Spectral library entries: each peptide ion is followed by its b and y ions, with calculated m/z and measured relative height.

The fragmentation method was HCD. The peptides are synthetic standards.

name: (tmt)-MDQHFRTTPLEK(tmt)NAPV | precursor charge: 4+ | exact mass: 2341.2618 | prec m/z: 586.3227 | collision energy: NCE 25
mass/charge, Abundance, annotation
215.139, 54, y2
286.176, 2, y3
476.238, 4, b2
486.257, 2, b10^3
529.271, 3, b11^3
623.814, 2, b8^2
648.357, 10, b12^3
686.372, 19, b13^3
710.051, 100, b14^3
728.882, 2, b10^2
757.477, 1, y5

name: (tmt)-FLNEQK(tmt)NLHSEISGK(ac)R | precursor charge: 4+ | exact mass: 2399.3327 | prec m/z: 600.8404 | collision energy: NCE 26
mass/charge, Abundance, annotation
175.119, 6, y1
377.239, 3, b1
402.246, 10, y3
409.722, 2, y7^2
478.251, 31, y8^2
489.278, 34, y4
513.965, 5, y11^3
528.308, 100, b9^3
534.793, 6, y9^2
556.651, 12, y12^3
557.319, 63, b10^3
599.665, 2, y13^3
600.333, 77, b11^3
602.362, 32, y5
604.366, 6, b3
609.866, 17, b6^2
637.680, 4, y14^3
638.028, 29, b12^3
666.887, 44, b7^2
667.039, 8, b13^3
723.429, 63, b8^2
731.405, 22, y6
733.408, 10, b4
742.748, 9, b15^3
770.444, 2, y11^2
791.959, 11, b9^2
818.437, 57, y7
955.496, 11, y8

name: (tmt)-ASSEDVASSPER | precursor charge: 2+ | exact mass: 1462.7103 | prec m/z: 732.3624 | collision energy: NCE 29
mass/charge, Abundance, annotation
175.119, 41, y1
301.207, 20, b1
388.239, 4, b2
401.214, 12, y3
475.271, 4, b3
488.246, 5, y4
604.314, 6, b4
646.315, 6, y6
719.341, 96, b5
745.384, 100, y7
818.409, 14, b6
860.411, 7, y8
889.446, 7, b7
976.478, 19, b8
1063.510, 19, b9
1076.485, 7, y10
1163.517, 28, y11
1289.606, 33, b11

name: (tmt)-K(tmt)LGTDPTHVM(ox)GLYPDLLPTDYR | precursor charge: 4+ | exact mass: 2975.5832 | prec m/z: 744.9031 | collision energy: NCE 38
mass/charge, Abundance, annotation
175.119, 19, y1
294.218, 3, b1^2
338.182, 92, y2
350.760, 2, b2^2
429.794, 2, b4^2
436.927, 21, b8^3
453.209, 3, y3
469.950, 11, b9^3
487.308, 100, b5^2
518.962, 20, b10^3
535.834, 6, b6^2
537.969, 21, b11^3
554.257, 2, y4
575.664, 9, b12^3
586.358, 62, b7^2
630.018, 2, b13^3
651.310, 37, y5
654.887, 32, b8^2
704.422, 10, b9^2
764.394, 7, y6
777.939, 2, b10^2
806.450, 3, b11^2
862.992, 3, b12^2
877.478, 19, y7
973.608, 13, b5
992.505, 6, y8
1089.557, 26, y9
1171.709, 4, b7
1252.621, 5, y10

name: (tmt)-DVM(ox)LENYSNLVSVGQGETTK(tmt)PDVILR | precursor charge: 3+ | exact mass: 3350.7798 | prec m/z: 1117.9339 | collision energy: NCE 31
mass/charge, Abundance, annotation
175.119, 36, y1
288.203, 8, y2
345.197, 32, b1
401.287, 12, y3
444.266, 28, b2
500.355, 100, y4
535.350, 8, y7^2
585.874, 8, y8^2
591.301, 16, b3
636.398, 24, y9^2
700.919, 4, y10^2
704.385, 20, b4
712.435, 60, y6
729.430, 16, y11^2
793.459, 12, y12^2
821.970, 40, y13^2
833.428, 28, b5
871.504, 16, y14^2
915.020, 44, y15^2
947.471, 28, b6
964.554, 16, y16^2
1021.096, 12, y17^2
1069.693, 8, y7
1078.118, 8, y18^2
1110.534, 16, b7
1121.634, 16, y19^2
1170.741, 8, y8
1197.566, 12, b8
1203.166, 8, y20^2
1260.187, 12, y21^2
1271.788, 12, y9
1311.609, 20, b9
1320.683, 12, b20^2
1324.708, 8, y22^2
1381.250, 8, y23^2
1400.831, 8, y10
1424.693, 12, b10
1426.723, 20, b22^2
1457.853, 24, y11
1523.761, 12, b11
1585.911, 8, y12
1589.341, 4, b25^2
1642.932, 32, y13
1742.001, 8, y14
1829.033, 16, y15

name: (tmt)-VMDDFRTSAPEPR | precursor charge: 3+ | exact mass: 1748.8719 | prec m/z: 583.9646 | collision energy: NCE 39
mass/charge, Abundance, annotation
175.119, 21, y1
249.637, 2, y4^2
272.172, 100, y2
329.239, 10, b1
460.279, 4, b2
497.255, 3, b6^2
498.267, 7, y4
530.780, 38, y9^2
569.304, 3, y5
575.306, 12, b3
588.294, 4, y10^2
591.295, 2, b8^2
626.813, 4, b9^2
656.336, 4, y6
675.340, 2, b10^2
690.333, 31, b4
739.861, 9, b11^2
757.384, 6, y7
837.401, 1, b5

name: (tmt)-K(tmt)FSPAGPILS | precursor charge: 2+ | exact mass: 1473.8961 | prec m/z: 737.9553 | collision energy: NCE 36
mass/charge, Abundance, annotation
219.134, 4, y2
429.271, 3, y4
495.313, 21, b5^2
523.824, 100, b6^2
572.350, 34, b7^2
587.428, 5, b1
628.892, 60, b8^2
654.382, 2, y7
685.434, 11, b9^2
734.497, 4, b2
821.529, 7, b3
989.618, 6, b5
1046.640, 13, b6
1256.777, 2, b8

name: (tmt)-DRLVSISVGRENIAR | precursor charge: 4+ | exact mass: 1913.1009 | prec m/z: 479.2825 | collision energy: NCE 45
mass/charge, Abundance, annotation
175.119, 100, y1
246.156, 14, y2
251.153, 20, b2^2
307.695, 4, b3^2
345.197, 58, b1
357.229, 4, b4^2
359.240, 6, y3
400.745, 16, b5^2
408.228, 3, y7^2
438.268, 8, b10^3
457.287, 14, b6^2
471.944, 5, y13^3
473.283, 14, y4
500.803, 19, b7^2
501.298, 17, b2
557.820, 3, y10^2
578.848, 5, b9^2
580.670, 3, b14^3
601.336, 27, y11^2
602.326, 17, y5
650.870, 4, y12^2
707.412, 4, y13^2
815.448, 4, y7
1000.599, 4, b7

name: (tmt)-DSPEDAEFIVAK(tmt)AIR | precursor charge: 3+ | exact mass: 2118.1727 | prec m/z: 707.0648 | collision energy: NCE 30
mass/charge, Abundance, annotation
175.119, 40, y1
288.203, 3, y2
345.197, 31, b1
359.240, 7, y3
394.271, 6, y5^2
432.229, 17, b2
443.805, 9, y6^2
500.347, 10, y7^2
573.882, 38, y8^2
638.403, 5, y9^2
658.325, 8, b4
673.922, 100, y10^2
716.498, 6, y4
731.435, 11, y11^2
773.352, 48, b5
787.535, 10, y5
880.977, 9, b12^2
886.604, 17, y6
887.999, 25, y14^2
916.496, 12, b13^2
973.038, 25, b14^2
973.431, 21, b7
999.688, 6, y7
1120.500, 13, b8
1146.756, 3, y8

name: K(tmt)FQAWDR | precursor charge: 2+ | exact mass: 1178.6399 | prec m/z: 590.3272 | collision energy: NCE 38
mass/charge, Abundance, annotation
175.119, 100, y1
290.146, 6, y2
352.718, 3, b4^2
476.225, 4, y3
503.271, 2, b6^2
505.334, 34, b2
547.262, 5, y4
633.392, 25, b3
675.321, 5, y5
704.429, 36, b4
822.389, 5, y6
890.509, 7, b5
1005.536, 39, b6

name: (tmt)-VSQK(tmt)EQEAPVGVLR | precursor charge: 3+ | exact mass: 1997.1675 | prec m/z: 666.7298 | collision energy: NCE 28
mass/charge, Abundance, annotation
175.119, 66, y1
288.203, 6, y2
320.711, 4, y6^2
329.239, 38, b1
387.271, 1, y3
416.271, 7, b2
444.293, 6, y4
451.297, 19, b4^2
515.818, 52, b5^2
543.361, 2, y5
544.329, 4, b3
579.848, 40, b6^2
640.414, 29, y6
644.369, 100, b7^2
679.888, 97, b8^2
711.451, 33, y7
727.930, 10, y11^2
728.414, 10, b9^2
777.948, 18, b10^2
791.959, 6, y12^2
806.459, 38, b11^2
835.475, 48, y13^2
840.494, 8, y8
855.993, 42, b12^2
912.535, 29, b13^2
968.552, 11, y9
1097.595, 5, y10

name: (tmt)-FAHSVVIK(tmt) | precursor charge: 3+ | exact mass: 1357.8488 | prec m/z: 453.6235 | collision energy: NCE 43
mass/charge, Abundance, annotation
293.171, 49, b3^2
336.687, 28, b4^2
376.276, 49, y1
377.239, 33, b1
448.276, 100, b2
489.360, 36, y2
585.335, 12, b3
588.428, 22, y3
672.367, 5, b4
687.497, 2, y4
774.529, 1, y5

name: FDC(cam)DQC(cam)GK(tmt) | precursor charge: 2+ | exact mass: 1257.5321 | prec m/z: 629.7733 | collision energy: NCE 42
mass/charge, Abundance, annotation
263.103, 18, b2
376.276, 25, y1
423.133, 8, b3
433.297, 100, y2
538.160, 4, b4
593.328, 66, y3
721.386, 16, y4
836.413, 12, y5
996.444, 2, y6
1111.471, 1, y7

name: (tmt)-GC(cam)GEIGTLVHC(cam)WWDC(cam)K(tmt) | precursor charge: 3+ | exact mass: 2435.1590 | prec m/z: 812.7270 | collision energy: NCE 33
mass/charge, Abundance, annotation
376.276, 60, y1
536.306, 92, y2
592.265, 9, y6^2
627.329, 64, b10^2
633.286, 30, b4
651.333, 67, y3
660.794, 98, y7^2
707.344, 86, b11^2
710.329, 13, y8^2
746.370, 20, b5
800.384, 26, b12^2
803.392, 12, b6
837.413, 100, y4
904.440, 43, b7
950.937, 28, b14^2
1017.524, 63, b8
1023.492, 76, y5
1116.592, 82, b9
1183.523, 56, y6
1253.651, 8, b10
1320.582, 26, y7